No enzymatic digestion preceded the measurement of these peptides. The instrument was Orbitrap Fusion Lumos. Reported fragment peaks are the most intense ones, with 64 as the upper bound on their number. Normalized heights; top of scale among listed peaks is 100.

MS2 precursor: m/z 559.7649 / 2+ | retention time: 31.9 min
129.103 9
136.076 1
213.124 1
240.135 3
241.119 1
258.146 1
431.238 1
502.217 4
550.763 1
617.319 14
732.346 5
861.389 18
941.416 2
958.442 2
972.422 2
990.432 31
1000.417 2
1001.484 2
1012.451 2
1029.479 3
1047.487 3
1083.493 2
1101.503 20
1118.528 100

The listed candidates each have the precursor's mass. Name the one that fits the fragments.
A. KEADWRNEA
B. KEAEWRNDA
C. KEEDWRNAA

C; KEEDWRNAA. b and y ions with a match: 4 for A, 4 for B and 9 for C.

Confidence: 99%
Fragment ions: 431.238 -> y4, 617.319 -> y5 +W, 732.346 -> y6 +D, 861.389 -> y7 +E, 990.432 -> y8 +E, 258.146 -> b2 +KE, 502.217 -> b4 +ED, 958.442 -> b7 +WRN, 1029.479 -> b8 +A, 972.422 -> y8-H2O, 240.135 -> b2-H2O, 241.119 -> b2-NH3, 941.416 -> b7-NH3, 1012.451 -> b8-NH3, 1001.484 -> a8, 550.763 -> prec-H2O²⁺, 1118.528 -> prec